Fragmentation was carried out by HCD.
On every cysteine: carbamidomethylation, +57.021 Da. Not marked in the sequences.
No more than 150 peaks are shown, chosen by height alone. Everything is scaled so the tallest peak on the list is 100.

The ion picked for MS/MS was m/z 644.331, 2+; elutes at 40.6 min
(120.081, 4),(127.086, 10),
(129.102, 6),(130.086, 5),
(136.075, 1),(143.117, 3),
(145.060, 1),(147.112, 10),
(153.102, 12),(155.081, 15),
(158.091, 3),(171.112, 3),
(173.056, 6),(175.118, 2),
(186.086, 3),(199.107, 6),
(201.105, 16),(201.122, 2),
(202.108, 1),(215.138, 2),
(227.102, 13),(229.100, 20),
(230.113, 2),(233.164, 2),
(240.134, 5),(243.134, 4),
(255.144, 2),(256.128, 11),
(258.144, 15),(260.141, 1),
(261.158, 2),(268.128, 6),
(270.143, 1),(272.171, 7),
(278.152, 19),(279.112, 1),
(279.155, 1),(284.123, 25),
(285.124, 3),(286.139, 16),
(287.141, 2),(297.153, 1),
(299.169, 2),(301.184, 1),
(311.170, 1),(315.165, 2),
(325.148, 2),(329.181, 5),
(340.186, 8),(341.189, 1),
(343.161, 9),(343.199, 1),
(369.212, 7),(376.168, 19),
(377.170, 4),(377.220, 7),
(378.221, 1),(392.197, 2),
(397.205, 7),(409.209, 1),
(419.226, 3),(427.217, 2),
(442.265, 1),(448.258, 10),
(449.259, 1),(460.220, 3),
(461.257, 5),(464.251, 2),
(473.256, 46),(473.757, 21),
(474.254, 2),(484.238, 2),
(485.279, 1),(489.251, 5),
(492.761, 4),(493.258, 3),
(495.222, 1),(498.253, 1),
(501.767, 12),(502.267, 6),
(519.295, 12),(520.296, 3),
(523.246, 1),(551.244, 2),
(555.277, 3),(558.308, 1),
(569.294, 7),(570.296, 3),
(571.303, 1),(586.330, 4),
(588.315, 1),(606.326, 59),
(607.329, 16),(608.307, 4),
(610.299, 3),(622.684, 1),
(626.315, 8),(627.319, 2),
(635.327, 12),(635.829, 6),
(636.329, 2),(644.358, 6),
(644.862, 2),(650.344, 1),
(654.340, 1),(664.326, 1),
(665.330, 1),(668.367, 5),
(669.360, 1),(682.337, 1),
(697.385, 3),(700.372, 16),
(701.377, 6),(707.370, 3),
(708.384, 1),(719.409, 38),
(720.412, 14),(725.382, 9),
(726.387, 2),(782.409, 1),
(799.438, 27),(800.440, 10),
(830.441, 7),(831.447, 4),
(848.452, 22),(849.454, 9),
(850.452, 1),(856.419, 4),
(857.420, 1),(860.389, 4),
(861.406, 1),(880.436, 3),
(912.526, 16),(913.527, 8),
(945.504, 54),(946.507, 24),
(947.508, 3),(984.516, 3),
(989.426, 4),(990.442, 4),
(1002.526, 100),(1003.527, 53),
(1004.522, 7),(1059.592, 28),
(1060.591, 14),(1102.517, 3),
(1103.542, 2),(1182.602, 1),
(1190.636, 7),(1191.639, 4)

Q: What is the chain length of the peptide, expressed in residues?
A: The peptide has 13 residues.

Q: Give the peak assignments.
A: internal GP-CO 127.09 | y1-H2O 129.10 | y1-NH3 130.09 | internal GI-CO 143.12 | a2 145.06 | y1 147.11 | internal GP 155.08 | internal GI 171.11 | b2 173.06 | internal PE-CO 199.11 | internal IS 201.12 | internal EI-CO 215.14 | internal PE 227.10 | internal SAA 230.11 | internal EI 243.13 | a3 258.14 | y2-H2O 260.14 | b3-H2O 268.13 | y2 278.15 | y2 isotope 279.16 | internal GPE 284.12 | internal GPE isotope 285.12 | b3 286.14 | b3 isotope 287.14 | a4 315.17 | b4-H2O 325.15 | internal SAAV 329.18 | internal PEI 340.19 | internal PEI isotope 341.19 | b4 343.16 | internal ISAA 343.20 | y3 377.22 | y3 isotope 378.22 | internal IGPE 397.21 | internal PEIS 427.22 | y4 448.26 | y4 isotope 449.26 | y9-H2O²⁺ 464.25 | y9²⁺ 473.26 | y9²⁺ isotope 473.76 | y9²⁺ 2nd isotope 474.25 | y10-H2O²⁺ 492.76 | internal PEISA 498.25 | y10²⁺ 501.77 | y10²⁺ isotope 502.27 | y5 519.30 | y5 isotope 520.30 | b6-H2O 551.24 | y11²⁺ 558.31 | internal PEISAA 569.29 | internal PEISAA isotope 570.30 | internal PEISAA 2nd isotope 571.30 | y6-H2O 588.32 | y6 606.33 | y6 isotope 607.33 | p-H2O²⁺ 635.33 | p-H2O²⁺ isotope 635.83 | p-H2O²⁺ 2nd isotope 636.33 | a7 654.34 | b7-H2O 664.33 | b7-H2O isotope 665.33 | b7 682.34 | y7 719.41 | y7 isotope 720.41 | y8-H2O 830.44 | y8-H2O isotope 831.45 | y8 848.45 | y8 isotope 849.45 | y8 2nd isotope 850.45 | y9 945.50 | y9 isotope 946.51 | y9 2nd isotope 947.51 | y10-H2O 984.52 | y10 1002.53 | y10 isotope 1003.53 | y10 2nd isotope 1004.52

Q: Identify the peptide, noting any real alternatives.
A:
- DGIGPEISAAVMK (confidence 99%)

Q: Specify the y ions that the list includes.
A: y1, y2, y3, y4, y5, y6, y7, y8, y9, y10 and y11.

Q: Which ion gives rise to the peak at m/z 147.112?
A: The peak at m/z 147.112 is the ion y1, which here means the last residue (K), charge 1+.

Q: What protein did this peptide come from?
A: Isocitrate dehydrogenase [NAD] subunit alpha, mitochondrial (IDH3A, P50213), residues 40 to 52.

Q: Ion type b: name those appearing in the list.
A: b2, b3, b4 and b7.